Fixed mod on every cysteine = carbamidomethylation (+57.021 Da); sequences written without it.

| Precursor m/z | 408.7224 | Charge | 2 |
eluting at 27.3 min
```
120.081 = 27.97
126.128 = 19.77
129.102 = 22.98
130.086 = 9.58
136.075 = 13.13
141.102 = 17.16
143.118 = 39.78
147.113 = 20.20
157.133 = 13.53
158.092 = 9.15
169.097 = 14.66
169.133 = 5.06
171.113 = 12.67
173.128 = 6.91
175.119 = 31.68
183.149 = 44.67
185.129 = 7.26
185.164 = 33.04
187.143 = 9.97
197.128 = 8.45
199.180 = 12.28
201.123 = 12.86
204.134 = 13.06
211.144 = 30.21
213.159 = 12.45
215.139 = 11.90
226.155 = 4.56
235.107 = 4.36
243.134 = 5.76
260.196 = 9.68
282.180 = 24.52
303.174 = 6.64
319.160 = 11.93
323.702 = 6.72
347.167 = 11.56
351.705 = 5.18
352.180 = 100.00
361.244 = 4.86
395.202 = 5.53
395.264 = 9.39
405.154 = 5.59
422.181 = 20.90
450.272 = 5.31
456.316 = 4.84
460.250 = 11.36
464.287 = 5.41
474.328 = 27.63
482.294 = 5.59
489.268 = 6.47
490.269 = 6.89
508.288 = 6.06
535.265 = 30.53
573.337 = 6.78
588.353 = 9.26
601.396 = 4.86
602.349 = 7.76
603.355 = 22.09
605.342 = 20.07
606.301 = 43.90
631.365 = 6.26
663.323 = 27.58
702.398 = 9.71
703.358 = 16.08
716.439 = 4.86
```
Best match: LPAISCR
Confidence: 0.35
Alternative assignments: LPALSCR (prob. 0.35); LPALCSR (prob. 0.25)
Explained peaks under the best match:
158.092	y1-NH3
175.119	y1
183.149	a2
211.144	b2
282.180	b3
352.180	y6++
395.264	b4
405.154	y3-NH3
422.181	y3
464.287	b5-H2O
482.294	b5
535.265	y4
606.301	y5
703.358	y6

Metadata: Proteolysis: trypsin. Fragmented by HCD.